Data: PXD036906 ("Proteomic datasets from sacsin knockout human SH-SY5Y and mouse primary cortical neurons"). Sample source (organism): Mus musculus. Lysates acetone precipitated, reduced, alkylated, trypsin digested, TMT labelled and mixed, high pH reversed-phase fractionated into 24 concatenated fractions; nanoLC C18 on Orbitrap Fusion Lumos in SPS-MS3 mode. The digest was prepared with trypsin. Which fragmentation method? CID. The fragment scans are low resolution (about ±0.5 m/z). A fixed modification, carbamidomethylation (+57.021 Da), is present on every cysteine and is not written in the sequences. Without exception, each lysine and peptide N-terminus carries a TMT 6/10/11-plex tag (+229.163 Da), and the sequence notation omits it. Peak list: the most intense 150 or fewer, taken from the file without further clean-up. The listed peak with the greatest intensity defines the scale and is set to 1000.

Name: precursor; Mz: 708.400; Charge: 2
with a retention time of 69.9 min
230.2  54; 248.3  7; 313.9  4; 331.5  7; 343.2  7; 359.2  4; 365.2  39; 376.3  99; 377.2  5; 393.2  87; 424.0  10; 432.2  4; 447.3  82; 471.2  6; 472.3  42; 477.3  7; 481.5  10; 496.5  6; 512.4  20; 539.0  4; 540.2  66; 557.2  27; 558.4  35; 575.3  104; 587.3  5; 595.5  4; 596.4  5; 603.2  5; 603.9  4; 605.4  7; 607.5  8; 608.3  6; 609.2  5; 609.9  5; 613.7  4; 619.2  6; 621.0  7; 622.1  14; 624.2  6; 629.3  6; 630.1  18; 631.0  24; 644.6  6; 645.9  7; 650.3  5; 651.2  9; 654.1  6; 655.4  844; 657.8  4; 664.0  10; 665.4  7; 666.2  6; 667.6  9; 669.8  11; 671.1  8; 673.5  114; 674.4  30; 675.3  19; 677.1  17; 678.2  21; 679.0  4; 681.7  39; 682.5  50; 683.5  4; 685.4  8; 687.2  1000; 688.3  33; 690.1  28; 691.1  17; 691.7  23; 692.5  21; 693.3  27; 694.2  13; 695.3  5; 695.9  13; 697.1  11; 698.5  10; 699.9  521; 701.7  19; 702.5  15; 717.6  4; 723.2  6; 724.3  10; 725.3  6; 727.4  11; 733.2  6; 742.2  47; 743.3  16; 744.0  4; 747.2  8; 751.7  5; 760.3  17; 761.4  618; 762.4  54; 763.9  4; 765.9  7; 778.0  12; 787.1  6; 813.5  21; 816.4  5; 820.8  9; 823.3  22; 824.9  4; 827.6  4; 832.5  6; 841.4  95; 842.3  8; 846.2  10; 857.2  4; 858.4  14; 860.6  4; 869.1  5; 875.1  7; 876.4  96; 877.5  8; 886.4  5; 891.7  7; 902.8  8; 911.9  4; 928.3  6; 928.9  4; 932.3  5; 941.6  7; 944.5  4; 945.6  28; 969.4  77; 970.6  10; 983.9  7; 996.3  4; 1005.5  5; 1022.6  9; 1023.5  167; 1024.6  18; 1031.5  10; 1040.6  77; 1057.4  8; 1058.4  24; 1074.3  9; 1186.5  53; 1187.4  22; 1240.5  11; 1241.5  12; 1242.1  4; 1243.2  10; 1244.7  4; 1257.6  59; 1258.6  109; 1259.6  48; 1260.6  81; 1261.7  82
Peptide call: YFDSVQAK, probability 99%
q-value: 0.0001
Fragment matches:
| m/z | ion |
|---|---|
| 376.3 | y1 |
| 447.3 | y2 |
| 575.3 | y3 |
| 761.4 | y5 |
| 876.4 | y6 |
| 1023.5 | y7 |
| 393.2 | b1 |
| 540.2 | b2 |
| 655.4 | b3 |
| 742.2 | b4 |
| 841.4 | b5 |
| 969.4 | b6 |
| 1040.6 | b7 |
| 558.4 | y3-NH3 |
| 823.3 | b5-H2O |
| 365.2 | a1 |
| 377.2 | y1 isotope |
| 743.3 | b4 isotope |
| 762.4 | y5 isotope |
| 842.3 | b5 isotope |
| 877.5 | y6 isotope |
| 970.6 | b6 isotope |
| 1024.6 | y7 isotope |